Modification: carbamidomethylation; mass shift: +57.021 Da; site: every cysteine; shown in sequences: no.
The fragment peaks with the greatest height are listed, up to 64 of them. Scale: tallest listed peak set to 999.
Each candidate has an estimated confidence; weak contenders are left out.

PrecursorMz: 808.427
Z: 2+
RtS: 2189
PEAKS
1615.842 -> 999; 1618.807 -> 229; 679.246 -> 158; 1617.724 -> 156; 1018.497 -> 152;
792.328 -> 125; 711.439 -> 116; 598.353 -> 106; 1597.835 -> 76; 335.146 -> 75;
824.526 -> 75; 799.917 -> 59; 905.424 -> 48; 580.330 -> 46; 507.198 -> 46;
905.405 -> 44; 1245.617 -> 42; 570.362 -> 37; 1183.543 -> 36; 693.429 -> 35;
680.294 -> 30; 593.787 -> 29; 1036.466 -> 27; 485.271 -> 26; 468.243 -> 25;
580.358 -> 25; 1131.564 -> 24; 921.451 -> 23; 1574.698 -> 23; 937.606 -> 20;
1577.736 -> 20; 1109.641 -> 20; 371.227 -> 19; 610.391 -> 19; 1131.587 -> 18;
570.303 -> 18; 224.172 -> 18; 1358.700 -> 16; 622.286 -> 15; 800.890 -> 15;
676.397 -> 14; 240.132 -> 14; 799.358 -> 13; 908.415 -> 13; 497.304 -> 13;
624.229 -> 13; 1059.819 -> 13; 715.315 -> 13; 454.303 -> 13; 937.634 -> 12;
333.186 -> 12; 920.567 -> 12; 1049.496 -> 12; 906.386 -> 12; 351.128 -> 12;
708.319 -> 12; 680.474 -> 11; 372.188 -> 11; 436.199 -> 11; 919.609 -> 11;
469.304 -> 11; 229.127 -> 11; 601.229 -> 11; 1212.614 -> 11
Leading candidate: EKLNIIIIGDGDCR
Confidence in the match: 0.99
Mods: only the fixed ones; Molecular formula: C68H118N20O23S; Calculated monoisotopic mass: 1614.8399 Da; Cleavages seen: 9 of 13; Source protein: Glycosyltransferase (CCNA_00466, A0A0H3C5G9); Position in protein: 262-275; Protein's organism: Caulobacter vibrioides; Observed mass: 1614.839 Da; Stretches of unproven order: E1-K2, G9-D10, G11-D12, C13-R14
Ions assigned:
- 1615.842: p
- 679.246: y6
- 1018.497: y9
- 792.328: y7
- 711.439: b6
- 598.353: b5
- 335.146: y2
- 824.526: b7
- 799.917: p-NH3 2+
- 905.424: y8
- 507.198: y4
- 1245.617: y11
- 570.362: a5
- 693.429: b6-H2O
- 485.271: b4
- 468.243: b4-NH3
- 937.606: b8
- 1109.641: b10
- 371.227: b3
- 1131.587: y10
- 1358.700: y12
- 240.132: b2-H2O
- 454.303: int. LNII
- 920.567: b8-NH3
- 919.609: b8-H2O
- 469.304: b8 2+

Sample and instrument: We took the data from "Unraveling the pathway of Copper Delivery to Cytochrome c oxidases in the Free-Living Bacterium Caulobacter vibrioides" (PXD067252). Sample species: Caulobacter vibrioides NA1000. The proteins underwent trypsin digestion. Recorded on timsTOF Pro.